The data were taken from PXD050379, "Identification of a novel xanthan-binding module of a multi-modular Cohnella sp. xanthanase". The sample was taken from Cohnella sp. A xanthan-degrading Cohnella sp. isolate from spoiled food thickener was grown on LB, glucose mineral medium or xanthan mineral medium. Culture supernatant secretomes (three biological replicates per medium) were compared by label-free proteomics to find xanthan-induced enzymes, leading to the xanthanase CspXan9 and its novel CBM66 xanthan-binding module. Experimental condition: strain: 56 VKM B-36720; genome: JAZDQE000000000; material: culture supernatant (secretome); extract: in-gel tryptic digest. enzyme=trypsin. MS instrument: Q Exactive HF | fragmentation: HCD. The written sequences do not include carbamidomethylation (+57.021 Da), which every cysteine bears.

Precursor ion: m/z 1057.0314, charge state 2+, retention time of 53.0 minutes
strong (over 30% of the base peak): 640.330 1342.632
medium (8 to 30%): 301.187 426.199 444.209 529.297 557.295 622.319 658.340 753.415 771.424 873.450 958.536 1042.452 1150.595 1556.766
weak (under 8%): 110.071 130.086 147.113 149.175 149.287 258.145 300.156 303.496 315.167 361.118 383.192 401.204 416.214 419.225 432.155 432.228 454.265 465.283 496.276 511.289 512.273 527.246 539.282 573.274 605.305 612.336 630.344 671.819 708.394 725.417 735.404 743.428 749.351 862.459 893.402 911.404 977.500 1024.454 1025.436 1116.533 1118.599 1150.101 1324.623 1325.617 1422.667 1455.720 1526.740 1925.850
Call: SGIGEITIPENEPGSSIMPGK - confident, 99%
Explained intensity: 68%
Cleavages seen: 11 of 20
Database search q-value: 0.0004
Protein match: Fumarate hydratase class II (fumC, A0ABT6TTG7)
Residues whose order the peaks leave open: S1-I3, P9-E10, N11-E12, P13-I17, P19-G20
Fragment annotation: 130.086: y1-NH3; 147.113: y1; 258.145: b3; 300.156: internal IGE; 301.187: y3; 315.167: b4; 401.204: internal GEIT; 416.214: a5; 426.199: b5-H2O; 432.228: y4; 444.209: b5; 529.297: a6; 539.282: b6-H2O; 557.295: b6; 573.274: internal PGSSIM; 630.344: a7; 640.330: b7-H2O; 658.340: b7; 671.819: y13++; 743.428: a8; 753.415: b8-H2O; 771.424: b8; 873.450: y9; 1116.533: y11; 1324.623: y13-H2O; 1325.617: y13-NH3; 1342.632: y13; 1455.720: y14; 1556.766: y15